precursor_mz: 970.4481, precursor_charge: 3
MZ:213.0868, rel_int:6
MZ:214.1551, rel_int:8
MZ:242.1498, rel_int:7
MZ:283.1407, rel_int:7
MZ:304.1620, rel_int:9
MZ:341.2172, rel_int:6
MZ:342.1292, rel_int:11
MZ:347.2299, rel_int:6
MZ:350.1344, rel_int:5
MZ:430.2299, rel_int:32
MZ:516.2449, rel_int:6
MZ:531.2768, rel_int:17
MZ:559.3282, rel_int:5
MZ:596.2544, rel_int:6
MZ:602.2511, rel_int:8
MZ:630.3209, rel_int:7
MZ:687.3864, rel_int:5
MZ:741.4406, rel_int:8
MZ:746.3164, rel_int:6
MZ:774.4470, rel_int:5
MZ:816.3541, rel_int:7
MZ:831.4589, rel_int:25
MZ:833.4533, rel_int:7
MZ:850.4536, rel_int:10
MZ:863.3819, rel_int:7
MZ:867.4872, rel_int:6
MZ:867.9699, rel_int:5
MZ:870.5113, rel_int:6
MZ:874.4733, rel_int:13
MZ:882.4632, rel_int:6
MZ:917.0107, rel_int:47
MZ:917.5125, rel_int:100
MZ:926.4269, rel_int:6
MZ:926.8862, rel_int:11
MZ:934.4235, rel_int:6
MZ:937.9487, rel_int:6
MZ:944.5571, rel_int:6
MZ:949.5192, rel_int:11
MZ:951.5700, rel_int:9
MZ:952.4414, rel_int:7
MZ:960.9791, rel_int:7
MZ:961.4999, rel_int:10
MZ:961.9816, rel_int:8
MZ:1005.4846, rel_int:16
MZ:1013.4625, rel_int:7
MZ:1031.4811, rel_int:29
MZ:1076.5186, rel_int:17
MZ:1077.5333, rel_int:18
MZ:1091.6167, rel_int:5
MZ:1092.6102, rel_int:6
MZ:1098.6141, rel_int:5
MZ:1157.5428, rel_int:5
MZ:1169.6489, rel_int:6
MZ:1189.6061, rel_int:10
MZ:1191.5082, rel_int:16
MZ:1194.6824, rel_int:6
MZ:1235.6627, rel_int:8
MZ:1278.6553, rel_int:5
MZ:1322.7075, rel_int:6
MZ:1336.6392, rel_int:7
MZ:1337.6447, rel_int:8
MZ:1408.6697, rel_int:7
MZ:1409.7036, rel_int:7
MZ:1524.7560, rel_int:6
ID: VLQAFQYVQSNPDEVC[+57.0215]PANW[+31.9898]TPGEK - 0.85
Mods: carbamidomethylation on C16 and dioxidation on W20
Theoretical neutral mass: 2908.3338 Da
Precursor mass error: -3.9 ppm
Measured neutral mass: 2908.322 Da
Residues whose order the peaks leave open: V1-Q3, A4-F5, Q9-N11, P12-V15, N19-W20, P22-K25
Explained peaks: 283.1407 (int. PAN); 341.2172 (b3+); 342.1292 (int. PDE); 430.2299 (y4+); 516.2449 (y9++); 531.2768 (y5+); 559.3282 (b5+); 596.2544 (y10++); 687.3864 (b6+); 816.3541 (y14++); 850.4536 (b7+); 863.3819 (y7+); 934.4235 (y8+); 949.5192 (b8+); 1013.4625 (y9-H2O+); 1031.4811 (y9+); 1191.5082 (y10+); 1278.6553 (b11+)

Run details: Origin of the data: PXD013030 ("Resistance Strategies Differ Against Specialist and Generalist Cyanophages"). The sample: organism: Synechococcus; treatment: cyanophage infection. The proteins underwent trypsin digestion. Acquisition details: instrument Q Exactive, fragmentation HCD.